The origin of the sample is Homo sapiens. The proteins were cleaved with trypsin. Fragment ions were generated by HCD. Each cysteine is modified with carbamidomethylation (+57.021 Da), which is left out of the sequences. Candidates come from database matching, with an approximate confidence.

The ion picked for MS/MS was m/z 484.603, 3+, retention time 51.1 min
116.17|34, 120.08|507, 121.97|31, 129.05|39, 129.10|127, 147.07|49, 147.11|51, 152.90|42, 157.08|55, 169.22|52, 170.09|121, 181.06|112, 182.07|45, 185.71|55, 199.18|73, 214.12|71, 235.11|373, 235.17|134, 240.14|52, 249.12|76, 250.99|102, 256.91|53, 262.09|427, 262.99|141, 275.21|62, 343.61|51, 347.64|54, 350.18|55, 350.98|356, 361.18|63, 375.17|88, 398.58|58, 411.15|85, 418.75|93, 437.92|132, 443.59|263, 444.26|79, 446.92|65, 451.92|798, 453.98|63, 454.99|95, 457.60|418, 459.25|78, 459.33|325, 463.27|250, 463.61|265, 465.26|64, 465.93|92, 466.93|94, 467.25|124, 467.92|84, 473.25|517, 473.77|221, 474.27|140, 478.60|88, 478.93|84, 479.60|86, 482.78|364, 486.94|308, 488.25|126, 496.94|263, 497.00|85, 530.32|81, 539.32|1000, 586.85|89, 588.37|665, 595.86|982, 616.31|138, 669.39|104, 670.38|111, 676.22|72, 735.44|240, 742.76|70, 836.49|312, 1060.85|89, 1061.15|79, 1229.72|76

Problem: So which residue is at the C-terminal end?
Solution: Lysine, written K.

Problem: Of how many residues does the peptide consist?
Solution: It has 12 residues.

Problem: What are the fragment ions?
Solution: 147.11 (y1+), 275.21 (y2+), 459.33 (y4+), 588.37 (y5+), 735.44 (y6+), 836.49 (y7+), 418.75 (y7++), 482.78 (y8++), 539.32 (y9++), 595.86 (y10++), 669.39 (y11++), 262.09 (b2+), 375.17 (b3+), 488.25 (b4+), 616.31 (b5+), 129.10 (y1-H2O+), 473.77 (y8-H2O++), 474.27 (y8-NH3++), 530.32 (y9-H2O++), 586.85 (y10-H2O++), 463.27 (prec-CH4SO+++), 478.60 (prec-H2O+++), 478.93 (prec-NH3+++), 249.12 (int TF), 120.08 (imm. F), 463.61 (prec-CH4SO+++ isotope)

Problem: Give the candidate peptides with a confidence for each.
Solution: NM[Oxidation]LLQTFEAIKK
Estimated confidence: 99%

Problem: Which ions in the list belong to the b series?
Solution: b2, b3, b4 and b5.

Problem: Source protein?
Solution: Coiled-coil domain-containing protein 172 (CCDC172, P0C7W6), residues 88 to 99.